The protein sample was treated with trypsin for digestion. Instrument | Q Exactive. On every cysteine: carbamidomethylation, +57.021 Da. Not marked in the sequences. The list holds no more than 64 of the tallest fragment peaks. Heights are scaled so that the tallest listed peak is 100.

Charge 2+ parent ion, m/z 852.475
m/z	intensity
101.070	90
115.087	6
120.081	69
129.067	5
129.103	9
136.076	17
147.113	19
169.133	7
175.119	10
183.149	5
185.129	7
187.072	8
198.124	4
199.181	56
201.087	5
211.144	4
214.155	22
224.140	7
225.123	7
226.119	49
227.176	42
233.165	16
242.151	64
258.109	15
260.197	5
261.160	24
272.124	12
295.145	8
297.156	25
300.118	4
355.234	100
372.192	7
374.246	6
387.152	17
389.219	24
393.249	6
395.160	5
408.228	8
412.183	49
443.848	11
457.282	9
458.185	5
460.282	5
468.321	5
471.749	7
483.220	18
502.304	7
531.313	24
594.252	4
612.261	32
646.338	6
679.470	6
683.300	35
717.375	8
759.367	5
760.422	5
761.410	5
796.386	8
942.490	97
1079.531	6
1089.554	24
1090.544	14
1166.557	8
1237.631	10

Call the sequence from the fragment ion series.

The precursor ion at m/z 852.475 carries charge 2+, so its neutral mass is 1702.935 Da.

y series (read from the C-terminus; start 19.018, water plus a proton):
y1 147.113: +128.095 = K
y2 260.197: +113.084 = L/I
y4 460.282: +200.085 = a gap consistent with A + E
y5 531.313: +71.031 = A
y6 646.338: +115.025 = D
y7 717.375: +71.037 = A
y9 942.490: +225.115 = a gap consistent with P + Q
y10 1089.554: +147.064 = F
What remains between the final y ion and the whole peptide (MH+)? 614.39 = unidentified residues

The b ladder begins at 1.007 (a proton) and is read from the N-terminus:
b2 227.176: +226.169 = perhaps L/I + L/I
b3 355.234: +128.058 = Q
b4 468.321: +113.087 = L/I

Between the cleavages of b 468.321 and y 1089.554, by the precursor mass: 147.07 = F

Together the steps give [226.169]QLFF[225.115]ADA[200.085]LK, with each open stretch written as its mass. L = Leu or Ile.

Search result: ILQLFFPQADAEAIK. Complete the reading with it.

Gap 226.169 -> IL (226.168)
Gap 225.115 -> PQ (225.111)
Gap 200.085 -> EA (200.080)
Its calculated mass is 1702.929 Da, and the precursor gives 1702.935.

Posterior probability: 99%
Assigned peaks:
- 147.113: y1
- 260.197: y2
- 460.282: y4
- 531.313: y5
- 646.338: y6
- 717.375: y7
- 942.490: y9
- 471.749: y9²⁺
- 1089.554: y10
- 227.176: b2
- 355.234: b3
- 468.321: b4
- 129.103: y1-H2O
- 199.181: a2
- 258.109: int(ADA)
- 272.124: int(AEA)
- 297.156: int(PQA)
- 387.152: int(ADAE)
- 389.219: int(QLF)
- 408.228: int(LFF)
- 412.183: int(PQAD)
- 483.220: int(PQADA)
- 502.304: int(LQLF)
- 612.261: int(PQADAE)
- 101.070: imm(Q)
- 120.081: imm(F)